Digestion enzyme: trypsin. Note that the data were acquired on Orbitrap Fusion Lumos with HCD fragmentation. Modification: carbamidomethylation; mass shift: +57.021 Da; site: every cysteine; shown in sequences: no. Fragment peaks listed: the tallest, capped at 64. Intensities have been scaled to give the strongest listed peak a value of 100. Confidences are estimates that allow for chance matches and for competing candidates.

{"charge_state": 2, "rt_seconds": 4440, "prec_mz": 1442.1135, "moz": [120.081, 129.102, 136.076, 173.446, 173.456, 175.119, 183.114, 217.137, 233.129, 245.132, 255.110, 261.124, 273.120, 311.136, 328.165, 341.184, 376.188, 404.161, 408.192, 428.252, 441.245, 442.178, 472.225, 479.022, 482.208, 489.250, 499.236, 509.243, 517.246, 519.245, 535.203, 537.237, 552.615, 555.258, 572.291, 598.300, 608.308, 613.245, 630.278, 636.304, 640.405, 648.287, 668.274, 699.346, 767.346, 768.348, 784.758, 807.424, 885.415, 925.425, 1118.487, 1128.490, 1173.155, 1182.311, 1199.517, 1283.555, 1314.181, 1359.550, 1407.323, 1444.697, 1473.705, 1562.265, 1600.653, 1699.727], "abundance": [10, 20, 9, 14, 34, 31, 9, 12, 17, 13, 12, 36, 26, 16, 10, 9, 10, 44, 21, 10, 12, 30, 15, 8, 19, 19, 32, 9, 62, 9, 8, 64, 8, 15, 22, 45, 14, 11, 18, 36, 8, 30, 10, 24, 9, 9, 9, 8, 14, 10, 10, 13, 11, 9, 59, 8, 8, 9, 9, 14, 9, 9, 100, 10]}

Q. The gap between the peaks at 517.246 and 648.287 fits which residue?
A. Peak-to-peak difference 131.041; matches methionine (M), residue mass 131.040.

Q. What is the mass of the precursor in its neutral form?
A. It is 2882.212 Da, since (m/z − 1.00728) × 2 gives that value.

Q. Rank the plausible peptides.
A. GSQMLMPYFEVPGSCPGCGETPYYR [0.99]

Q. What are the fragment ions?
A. 120.08 [imm. F]; 136.08 [imm. Y]; 175.12 [y(1)]; 217.14 [internal ML-CO]; 233.13 [internal PY-CO]; 245.13 [internal ML]; 255.11 [b(3)-H2O]; 261.12 [internal PY]; 273.12 [b(3)]; 341.18 [internal VPGS]; 376.19 [internal FEV]; 404.16 [b(4)]; 408.19 [internal PYF]; 489.25 [a(5)]; 499.24 [b(5)-H2O]; 517.25 [b(5)]; 537.24 [internal PYFE]; 598.30 [y(4)]; 630.28 [b(6)-H2O]; 636.30 [internal PYFEV]; 648.29 [b(6)]; 699.35 [y(5)]; 885.42 [y(7)]; 1118.49 [y(19)++]; 1199.52 [y(10)]; 1359.55 [y(11)]; 1600.65 [y(14)]; 1699.73 [y(15)]

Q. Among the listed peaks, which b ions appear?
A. b3, b4, b5 and b6.

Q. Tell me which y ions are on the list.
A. y1, y4, y5, y7, y10, y11, y14, y15 and y19.

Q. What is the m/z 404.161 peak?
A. m/z 404.161 corresponds to b(4), i.e. the first 4 residues (GSQM), charge 1+.

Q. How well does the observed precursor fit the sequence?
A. Calculated m/z 1442.1159 implies an error of -1.7 ppm.